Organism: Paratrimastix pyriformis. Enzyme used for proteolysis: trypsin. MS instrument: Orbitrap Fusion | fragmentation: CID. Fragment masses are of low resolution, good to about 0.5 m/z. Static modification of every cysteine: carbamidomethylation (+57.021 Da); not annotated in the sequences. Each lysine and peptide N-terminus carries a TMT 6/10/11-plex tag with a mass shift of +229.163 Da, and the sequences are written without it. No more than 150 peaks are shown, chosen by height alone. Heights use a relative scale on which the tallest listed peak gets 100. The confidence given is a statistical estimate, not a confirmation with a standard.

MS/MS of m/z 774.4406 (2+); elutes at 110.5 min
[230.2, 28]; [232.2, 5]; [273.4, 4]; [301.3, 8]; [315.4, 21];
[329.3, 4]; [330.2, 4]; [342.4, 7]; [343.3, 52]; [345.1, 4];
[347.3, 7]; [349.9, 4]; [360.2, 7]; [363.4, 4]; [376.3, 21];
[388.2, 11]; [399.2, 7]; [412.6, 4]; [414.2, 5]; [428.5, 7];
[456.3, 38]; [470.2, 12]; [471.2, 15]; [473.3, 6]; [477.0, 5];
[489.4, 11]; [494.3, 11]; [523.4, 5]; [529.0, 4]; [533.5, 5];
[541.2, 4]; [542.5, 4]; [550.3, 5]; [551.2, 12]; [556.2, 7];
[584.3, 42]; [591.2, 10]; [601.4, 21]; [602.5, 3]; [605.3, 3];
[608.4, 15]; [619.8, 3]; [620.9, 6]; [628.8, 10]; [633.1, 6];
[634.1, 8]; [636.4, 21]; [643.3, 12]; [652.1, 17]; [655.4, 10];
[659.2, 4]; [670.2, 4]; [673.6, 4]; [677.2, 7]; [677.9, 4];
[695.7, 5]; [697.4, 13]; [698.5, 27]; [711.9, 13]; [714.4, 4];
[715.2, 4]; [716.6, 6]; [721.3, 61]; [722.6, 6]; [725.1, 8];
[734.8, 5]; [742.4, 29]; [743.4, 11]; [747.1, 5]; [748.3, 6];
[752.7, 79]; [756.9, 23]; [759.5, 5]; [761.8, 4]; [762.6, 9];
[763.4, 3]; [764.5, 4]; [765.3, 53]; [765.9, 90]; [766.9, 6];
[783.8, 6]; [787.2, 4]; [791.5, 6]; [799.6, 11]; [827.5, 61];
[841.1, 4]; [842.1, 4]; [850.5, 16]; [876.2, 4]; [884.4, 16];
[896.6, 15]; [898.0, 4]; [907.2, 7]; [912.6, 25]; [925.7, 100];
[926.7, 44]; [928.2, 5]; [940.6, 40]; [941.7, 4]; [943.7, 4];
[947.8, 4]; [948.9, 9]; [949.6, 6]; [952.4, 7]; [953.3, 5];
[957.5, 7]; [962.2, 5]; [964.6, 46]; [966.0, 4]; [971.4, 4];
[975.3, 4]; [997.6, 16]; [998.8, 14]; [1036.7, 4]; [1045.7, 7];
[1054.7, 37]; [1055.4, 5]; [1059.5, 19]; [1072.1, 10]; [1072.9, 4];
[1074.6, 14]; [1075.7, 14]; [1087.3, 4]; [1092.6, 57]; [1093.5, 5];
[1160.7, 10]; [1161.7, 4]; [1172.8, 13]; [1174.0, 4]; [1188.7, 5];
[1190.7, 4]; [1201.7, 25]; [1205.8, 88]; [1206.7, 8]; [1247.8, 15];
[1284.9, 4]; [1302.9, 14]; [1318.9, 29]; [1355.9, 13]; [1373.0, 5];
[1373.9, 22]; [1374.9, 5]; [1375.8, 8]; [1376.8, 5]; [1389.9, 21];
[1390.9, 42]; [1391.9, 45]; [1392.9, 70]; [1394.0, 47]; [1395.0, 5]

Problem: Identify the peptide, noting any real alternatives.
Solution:
* LLQNELNFTAR: high

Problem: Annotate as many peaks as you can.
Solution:
mz,ion
315.4,a1
329.3,y3-H2O
343.3,b1
347.3,y3
428.5,a2
456.3,b2
494.3,y4
584.3,b3
608.4,y5
698.5,b4
721.3,y6
765.9,precursor-H2O^2
827.5,b5
850.5,y7
912.6,a6
940.6,b6
941.7,b6+i
964.6,y8
1036.7,b7-H2O
1054.7,b7
1074.6,y9-H2O
1092.6,y9
1093.5,y9+i
1201.7,b8
1205.8,y10
1206.7,y10+i
1302.9,b9
1373.9,b10
1374.9,b10+i

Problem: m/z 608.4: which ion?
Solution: m/z 608.4 is assigned as y5, that is, the last 5 residues (NFTAR), charge 1+.

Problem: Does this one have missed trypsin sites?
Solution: No site was missed.

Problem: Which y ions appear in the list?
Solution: y3, y4, y5, y6, y7, y8, y9 and y10.

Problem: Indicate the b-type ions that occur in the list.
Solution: b1, b2, b3, b4, b5, b6, b7, b8, b9 and b10.